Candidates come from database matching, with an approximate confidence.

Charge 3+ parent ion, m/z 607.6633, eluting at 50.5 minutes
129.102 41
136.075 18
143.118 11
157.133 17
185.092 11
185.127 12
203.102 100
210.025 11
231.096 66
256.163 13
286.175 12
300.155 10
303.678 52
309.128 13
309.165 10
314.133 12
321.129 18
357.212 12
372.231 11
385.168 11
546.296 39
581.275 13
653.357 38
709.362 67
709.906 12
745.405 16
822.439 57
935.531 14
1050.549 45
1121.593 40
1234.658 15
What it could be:
1) TETALALADILYGGERK 0.99
PTMs: none; Formula: C80H133N21O27; Monoisotopic mass: 1819.9680 Da; Backbone bonds with an ion: 11 of 16; Precursor neutral mass: 1819.968 Da; Residues the ladder does not order: T1-E2, G13-K17
Peak annotations: y1-H2O = 129.102, imm(Y) = 136.075, internal AL-CO = 157.133, internal AL = 185.127, a2 = 203.102, b2 = 231.096, internal ALA = 256.163, internal TAL = 286.175, internal LAD = 300.155, b3-H2O = 314.133, internal TALA = 357.212, b4-H2O = 385.168, y5 = 546.296, y12^2 = 653.357, y6 = 709.362, y13^2 = 709.906, y14^2 = 745.405, y7 = 822.439, y8 = 935.531, y9 = 1050.549, y10 = 1121.593, y11 = 1234.658

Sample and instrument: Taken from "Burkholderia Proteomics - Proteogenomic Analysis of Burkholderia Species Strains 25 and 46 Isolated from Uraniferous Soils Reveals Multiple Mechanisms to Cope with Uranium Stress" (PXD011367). The sample was obtained from Burkholderia sp. H5.7(2011). Experimental condition: strain: SRS-46; genome: SAMN08567954; material: cells; treatment: uranyl nitrate; dose: 1000 µM uranium; time: 1 day; medium: 4 M medium with 0.04% yeast extract. Cleavage enzyme: trypsin. Instrument used: Q Exactive.